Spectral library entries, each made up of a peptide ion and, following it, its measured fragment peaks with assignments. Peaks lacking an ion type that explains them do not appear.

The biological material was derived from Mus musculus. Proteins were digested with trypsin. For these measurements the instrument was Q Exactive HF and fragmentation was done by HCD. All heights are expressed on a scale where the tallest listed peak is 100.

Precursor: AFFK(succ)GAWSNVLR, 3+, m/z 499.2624
120.081 100 imm F
159.092 100 imm W
175.119 46 y1+
191.118 40 a2+
202.082 7 internal SN
219.113 12 b2+
288.203 24 y2+
376.185 10 internal FK(succ)
379.202 10 y6-NH3++
387.272 14 y3+
433.211 11 internal FK(succ)G
501.315 33 y4+
571.319 10 y5-NH3+
588.349 55 y5+
774.428 12 y6+
Assignment confidence: near certain

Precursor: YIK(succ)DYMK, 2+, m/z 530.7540
104.053 3 imm M
129.102 32 y1-H2O+
130.086 13 y1-NH3+
136.075 100 imm Y
147.113 22 y1+
249.159 39 a2+
251.100 2 internal DY-CO
277.155 3 b2+
278.153 8 y2+
279.097 2 internal DY
314.207 6 internal IK(succ)-CO
342.201 6 internal IK(succ)
384.167 3 y5-NH3++
441.216 9 y3+
505.269 2 b3+
507.206 12 internal K(succ)DY
556.242 6 y4+
620.291 2 b4+
784.351 19 y5+
897.438 6 y6+
Assignment confidence: near certain

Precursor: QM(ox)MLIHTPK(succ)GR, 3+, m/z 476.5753
101.071 7 a1+
104.053 11 imm M
110.072 100 imm H
175.119 19 y1+
232.140 7 y2+
259.074 42 b2-NH3+
279.154 8 y4++
376.681 8 b6-H2O++
389.203 24 y6-H2O++
390.115 10 b3-NH3+
398.209 17 y6++
445.744 11 y7-H2O++
502.216 8 b4-H2O+
557.303 65 y4+
576.813 7 y9++
577.312 10 y9++ isotope
615.300 17 b5-H2O+
658.353 30 y5+
795.410 11 y6+
Assignment confidence: near certain

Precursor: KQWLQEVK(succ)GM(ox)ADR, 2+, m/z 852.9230
101.071 26 imm Q
101.108 15 a1+
159.092 13 imm W
175.119 100 y1+
239.150 82 b2-H2O+
240.133 86 b2-NH3+
257.160 50 b2+
290.147 12 y2+
361.184 15 y3+
425.228 12 b3-H2O+
426.213 17 b3-NH3+
428.229 25 internal QWL
443.240 35 b3+
501.242 39 y5-CH4SO+
528.326 17 a4+
539.296 11 b4-NH3+
556.323 27 b4+
565.239 50 y5+
684.389 12 b5+
729.348 24 y6-CH4SO+
793.352 31 y6+
813.410 15 b6+
820.920 61 precursor-CH4SO++
828.426 14 y7-CH4SO+
892.412 19 y7+
957.468 20 y8-CH4SO+
1021.453 18 y8+
1085.518 26 y9-CH4SO+
1149.518 30 y9+
1262.602 29 y10+
1384.684 44 y11-CH4SO+
1448.664 30 y11+
Assignment confidence: near certain